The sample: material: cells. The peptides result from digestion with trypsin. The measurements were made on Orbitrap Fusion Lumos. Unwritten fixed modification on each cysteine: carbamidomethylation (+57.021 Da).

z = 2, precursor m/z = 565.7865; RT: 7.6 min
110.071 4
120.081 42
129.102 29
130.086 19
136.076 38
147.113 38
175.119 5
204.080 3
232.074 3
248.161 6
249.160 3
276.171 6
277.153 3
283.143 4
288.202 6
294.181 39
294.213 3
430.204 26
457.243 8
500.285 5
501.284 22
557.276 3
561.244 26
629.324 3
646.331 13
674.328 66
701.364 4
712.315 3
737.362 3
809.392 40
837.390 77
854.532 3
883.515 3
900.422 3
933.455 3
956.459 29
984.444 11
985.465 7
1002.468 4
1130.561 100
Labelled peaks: [(120.081, "imm F"), (129.102, "y1-H2O"), (130.086, "y1-NH3"), (136.076, "imm Y"), (147.113, "y1"), (276.171, "y2-H2O"), (277.153, "y2-NH3"), (294.181, "y2"), (430.204, "b4"), (457.243, "y3"), (557.276, "prec-NH3++"), (561.244, "b5"), (646.331, "a6"), (674.328, "b6"), (701.364, "y5"), (809.392, "a7"), (837.390, "b7"), (956.459, "y8-H2O"), (1130.561, "prec")]
Possible peptides:
#1 RASDMLYFK [0.99]
Molecular formula: C51H79N13O14S
Monoisotopic mass: 1129.5590 Da
Error: -0.5 ppm
Intensity explained: 85%
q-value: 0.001
Neutral mass: 1129.558 Da
Residues whose order the peaks leave open: R1-D4